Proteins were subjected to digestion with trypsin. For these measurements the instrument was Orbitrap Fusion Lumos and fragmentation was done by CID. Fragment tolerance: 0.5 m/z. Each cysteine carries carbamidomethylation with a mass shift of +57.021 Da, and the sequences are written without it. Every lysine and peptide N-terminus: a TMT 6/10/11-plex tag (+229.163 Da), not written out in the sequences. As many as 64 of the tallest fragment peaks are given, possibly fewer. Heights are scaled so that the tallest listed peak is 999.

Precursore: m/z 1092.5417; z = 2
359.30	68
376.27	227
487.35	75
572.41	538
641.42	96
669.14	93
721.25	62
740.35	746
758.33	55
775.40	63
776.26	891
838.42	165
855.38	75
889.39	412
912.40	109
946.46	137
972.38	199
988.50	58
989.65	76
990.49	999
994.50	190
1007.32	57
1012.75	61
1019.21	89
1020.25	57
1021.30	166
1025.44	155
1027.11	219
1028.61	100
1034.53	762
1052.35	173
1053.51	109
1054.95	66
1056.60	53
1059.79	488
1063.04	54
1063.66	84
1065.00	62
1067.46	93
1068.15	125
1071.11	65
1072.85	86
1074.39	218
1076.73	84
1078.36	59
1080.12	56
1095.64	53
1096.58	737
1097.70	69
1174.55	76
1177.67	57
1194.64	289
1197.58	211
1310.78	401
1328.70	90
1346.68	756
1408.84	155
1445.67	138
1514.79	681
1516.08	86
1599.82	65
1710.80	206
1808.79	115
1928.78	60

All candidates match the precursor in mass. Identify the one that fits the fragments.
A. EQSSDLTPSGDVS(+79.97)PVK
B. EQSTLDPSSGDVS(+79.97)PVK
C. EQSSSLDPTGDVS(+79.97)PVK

The answer is A.

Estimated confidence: firm, 99%
Fragment matches: 990.49 [b_7] | 776.26 [b_5] | 1346.68 [b_11] | 740.35 [y_5-H3PO4] | 1096.58 [y_9-H3PO4] | 1514.79 [b_13-H3PO4] | 572.41 [y_3] | 889.39 [b_6] | 1310.78 [y_11-H3PO4] | 1194.64 [y_9] | 376.27 [y_1] | 1197.58 [y_10-H3PO4] | 1710.80 [b_15-H3PO4] | 972.38 [b_7-H2O] | 838.42 [y_5] | 1408.84 [y_11] | 1445.67 [b_12] | 1808.79 [b_15] | 912.40 [y_7-H3PO4] | 641.42 [y_4-H3PO4] | 1328.70 [b_11-H2O] | 1174.55 [b_9] | 487.35 [b_2] | 855.38 [y_6-H3PO4] | 1097.70 [y_9-H3PO4 M+1] | 1599.82 [y_14-H3PO4] | 721.25 [y_4-H2O] | 1177.67 [y_9-NH3] | 758.33 [b_5-H2O]